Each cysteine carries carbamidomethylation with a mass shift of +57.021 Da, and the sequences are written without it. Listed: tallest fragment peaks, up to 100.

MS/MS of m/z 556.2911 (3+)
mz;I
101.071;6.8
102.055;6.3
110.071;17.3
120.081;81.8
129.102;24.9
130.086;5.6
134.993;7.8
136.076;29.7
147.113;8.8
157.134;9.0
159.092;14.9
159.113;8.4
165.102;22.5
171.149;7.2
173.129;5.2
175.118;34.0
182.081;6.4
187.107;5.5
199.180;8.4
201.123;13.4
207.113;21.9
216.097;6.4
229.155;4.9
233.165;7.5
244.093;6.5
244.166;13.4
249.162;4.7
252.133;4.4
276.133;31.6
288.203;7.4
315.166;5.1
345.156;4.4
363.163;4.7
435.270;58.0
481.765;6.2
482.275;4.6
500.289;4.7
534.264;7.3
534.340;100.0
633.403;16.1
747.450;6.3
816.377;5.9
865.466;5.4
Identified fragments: 175.118 [y1+], 288.203 [y2+], 435.270 [y3+], 534.340 [y4+], 633.403 [y5+], 747.450 [y6+], 276.133 [b2+], 363.163 [b3+], 345.156 [b3-H2O+], 159.113 [internal SV-CO], 187.107 [internal SV], 216.097 [internal QS], 315.166 [internal QSV], 101.071 [Imm-Q], 102.055 [Imm-E], 120.081 [Imm-F]
Best hit: FQSVESGANNVVFIR (almost certain)
Theoretical neutral mass: 1665.8475 Da | Precursor error: +2.4 ppm | Intensity explained: 58% | Backbone bonds with an ion: 8 of 14 | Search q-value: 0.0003 | Protein match: THUMP domain-containing protein 1 (Thumpd1, Q99J36) | Order not shown by the fragments: F1-Q2, V4-N9

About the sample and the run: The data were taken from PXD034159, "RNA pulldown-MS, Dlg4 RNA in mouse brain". Derived from Mus musculus. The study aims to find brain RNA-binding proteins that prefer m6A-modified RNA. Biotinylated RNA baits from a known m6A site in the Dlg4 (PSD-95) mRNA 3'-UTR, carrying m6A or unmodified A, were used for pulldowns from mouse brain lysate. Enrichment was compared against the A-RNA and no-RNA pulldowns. Experimental condition: material: brain lysate; extract: RNA pulldown eluate (biotin elution). Protease for the digest: trypsin. Spectra from Q Exactive HF.